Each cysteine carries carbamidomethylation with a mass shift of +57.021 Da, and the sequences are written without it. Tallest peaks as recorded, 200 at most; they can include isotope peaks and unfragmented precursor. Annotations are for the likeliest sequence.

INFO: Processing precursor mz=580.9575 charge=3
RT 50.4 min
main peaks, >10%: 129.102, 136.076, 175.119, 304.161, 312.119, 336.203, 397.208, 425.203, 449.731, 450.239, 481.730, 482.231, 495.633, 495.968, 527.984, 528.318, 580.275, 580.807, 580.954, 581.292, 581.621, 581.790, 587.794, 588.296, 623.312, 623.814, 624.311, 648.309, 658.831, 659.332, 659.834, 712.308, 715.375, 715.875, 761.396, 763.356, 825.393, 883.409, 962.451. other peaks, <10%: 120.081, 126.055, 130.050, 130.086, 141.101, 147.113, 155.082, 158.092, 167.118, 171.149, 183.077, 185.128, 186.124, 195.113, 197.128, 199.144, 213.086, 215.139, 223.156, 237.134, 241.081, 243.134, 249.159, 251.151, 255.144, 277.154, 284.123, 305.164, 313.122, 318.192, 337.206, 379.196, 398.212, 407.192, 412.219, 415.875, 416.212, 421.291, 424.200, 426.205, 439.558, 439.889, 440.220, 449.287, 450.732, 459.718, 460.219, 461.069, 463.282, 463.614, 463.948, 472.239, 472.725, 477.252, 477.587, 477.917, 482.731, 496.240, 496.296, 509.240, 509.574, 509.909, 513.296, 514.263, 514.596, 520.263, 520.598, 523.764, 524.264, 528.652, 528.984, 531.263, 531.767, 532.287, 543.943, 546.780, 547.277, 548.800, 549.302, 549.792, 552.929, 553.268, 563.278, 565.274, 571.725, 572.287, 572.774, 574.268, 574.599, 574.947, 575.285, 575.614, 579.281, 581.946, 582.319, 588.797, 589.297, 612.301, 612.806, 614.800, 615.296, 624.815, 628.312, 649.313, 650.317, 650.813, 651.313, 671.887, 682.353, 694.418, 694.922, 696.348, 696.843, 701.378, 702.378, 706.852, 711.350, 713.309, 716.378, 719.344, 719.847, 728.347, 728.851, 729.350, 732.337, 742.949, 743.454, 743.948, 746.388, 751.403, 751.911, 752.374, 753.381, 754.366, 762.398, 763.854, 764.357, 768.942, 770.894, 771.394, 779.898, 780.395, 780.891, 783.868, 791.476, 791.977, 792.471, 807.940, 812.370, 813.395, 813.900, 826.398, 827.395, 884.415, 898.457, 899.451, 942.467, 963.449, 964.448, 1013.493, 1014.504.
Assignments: y1 +R 175.119, y2 +E 304.161, y6²⁺ 424.200, y7²⁺ +A 459.718, y8²⁺ +K 523.764, y9²⁺ +Q 587.794, y10²⁺ +A 623.312, y11²⁺ +A 658.831, y12²⁺ +L 715.375, y12³⁺ 477.252, y13²⁺ +E 779.898, y13³⁺ 520.263, y14³⁺ +A 543.943, b2 +[Gln->pyro-Glu]-QA 183.077, b3 +E 312.119, b4 +L 425.203, b5 +A 496.240, b8²⁺ +AQK 412.219, b14²⁺ 783.868, y1-NH3 158.092, y9-NH3²⁺ 579.281, y10-NH3²⁺ 614.800, y11-NH3²⁺ 650.317, y13-H2O²⁺ 770.894, b4-H2O 407.192, a2 155.082, a3 284.123, a4 397.208, parent-H2O³⁺ 574.947, parent³⁺ 580.954, y2 13C 305.164, b3 13C 313.122, a4 13C 398.212, b4 13C 426.205, y7²⁺ 13C 460.219, y12³⁺ 13C 477.587, y12³⁺ 13C2 477.917, y13³⁺ 13C 520.598, y8²⁺ 13C 524.264, parent-H2O³⁺ 13C 575.285, parent³⁺ 13C 581.292, parent³⁺ 13C2 581.621, y9²⁺ 13C 588.296, y9²⁺ 13C2 588.797, y10-NH3²⁺ 13C 615.296, y10²⁺ 13C 623.814, y10²⁺ 13C2 624.311, y10²⁺ 13C3 624.815, y11-NH3²⁺ 13C 650.813, y11-NH3²⁺ 13C2 651.313, y11²⁺ 13C 659.332, y11²⁺ 13C2 659.834, y12²⁺ 13C 715.875, y12²⁺ 13C2 716.378, y13-H2O²⁺ 13C 771.394, y13²⁺ 13C 780.395, y13²⁺ 13C2 780.891
Peptide candidates: {"[Gln->pyro-Glu]-QAELAAQKAREEEER": 0.99}
Modified residues: cyclisation to pyroglutamate on the N-terminus; Molecular formula: C71H117N23O28; Calculated mass: 1739.8438 Da; Backbone bonds with an ion: 11 of 14

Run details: The material is from Homo sapiens. Recorded for this sample: strain: HEK293T; material: cells. Protease: trypsin. Fragmentation by HCD.